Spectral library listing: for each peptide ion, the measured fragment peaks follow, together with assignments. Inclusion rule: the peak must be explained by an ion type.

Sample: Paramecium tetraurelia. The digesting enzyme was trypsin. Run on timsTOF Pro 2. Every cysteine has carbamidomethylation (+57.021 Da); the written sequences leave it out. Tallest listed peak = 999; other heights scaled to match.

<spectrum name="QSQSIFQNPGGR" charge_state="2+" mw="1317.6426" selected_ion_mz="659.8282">
<mzs>775.380 975.503 386.212 101.071 198.086 628.315 216.097 500.252 651.319</mzs>
<intensities>999 361 321 143 140 139 134 127 126</intensities>
<annotation>"y7" "y9" "y4" "a1" "b2-H2O" "y6" "b2" "y5" "prec-NH3++"</annotation>
</spectrum>
Probability: 99%

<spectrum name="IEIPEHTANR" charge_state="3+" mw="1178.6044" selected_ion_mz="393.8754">
<mzs>86.096 215.139 824.400 412.702 598.302 243.133 727.352 461.246 110.072 227.102 299.655 199.107</mzs>
<intensities>999 548 351 350 232 114 98 97 92 78 76 54</intensities>
<annotation>"imm L/I" "a2" "y7" "y7++" "y5" "b2" "y6" "y4" "imm H" "internal PE" "y5++" "internal PE-CO"</annotation>
</spectrum>
Probability: 99%